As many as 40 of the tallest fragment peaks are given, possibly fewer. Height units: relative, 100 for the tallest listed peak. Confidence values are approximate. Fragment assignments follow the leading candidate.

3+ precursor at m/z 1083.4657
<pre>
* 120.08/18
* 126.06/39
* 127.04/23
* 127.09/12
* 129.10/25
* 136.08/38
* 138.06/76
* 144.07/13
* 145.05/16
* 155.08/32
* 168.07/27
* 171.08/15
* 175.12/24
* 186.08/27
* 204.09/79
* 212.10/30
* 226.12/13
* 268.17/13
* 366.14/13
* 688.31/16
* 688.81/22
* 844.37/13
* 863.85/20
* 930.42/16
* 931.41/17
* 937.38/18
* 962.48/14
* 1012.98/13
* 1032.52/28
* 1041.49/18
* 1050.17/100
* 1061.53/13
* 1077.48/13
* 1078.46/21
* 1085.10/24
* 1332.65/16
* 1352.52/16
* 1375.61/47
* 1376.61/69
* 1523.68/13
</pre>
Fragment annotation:
120.08 immonium F
136.08 immonium Y
175.12 y1
688.31 y12 2+
688.81 y12 2+ isotope
863.85 b15 2+
930.42 y8
937.38 b16 2+
1077.48 b10
1352.52 b12
1375.61 y12
1376.61 y12 isotope
Leading candidate: DGPQAIHN(deam)QDDC(cam)PNYFPNSFSGPQEC(cam)PR
Chance of being right: 0.30
Other candidates: DGPQAIHNQ(deam)DDC(cam)PNYFPNSFSGPQEC(cam)PR (0.10); DGPQ(deam)AIHNQDDC(cam)PNYFPNSFSGPQEC(cam)PR (0.10); another sequence or form (0.50)
Positional isomers that this scan does not fully resolve.
Precursor neutral mass: 3247.375 Da

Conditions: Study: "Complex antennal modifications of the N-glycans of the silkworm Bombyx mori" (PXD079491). Sample origin: Bombyx mori. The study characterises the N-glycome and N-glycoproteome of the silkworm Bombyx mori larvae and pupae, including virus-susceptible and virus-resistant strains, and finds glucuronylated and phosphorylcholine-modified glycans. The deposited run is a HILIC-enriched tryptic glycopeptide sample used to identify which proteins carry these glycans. Silkworm proteins, HILIC-enriched and trypsin-digested in solution (or gel bands in-gel digested), run on an Ultimate 3000 nano-HPLC with PepMap precolumn and a Q Exactive HF by LC-MS/MS. Sample conditions: extract: HILIC glycopeptide enrichment, trypsin in-solution digest. For digestion, trypsin was used. Instrument: Q Exactive HF (fragmentation by HCD).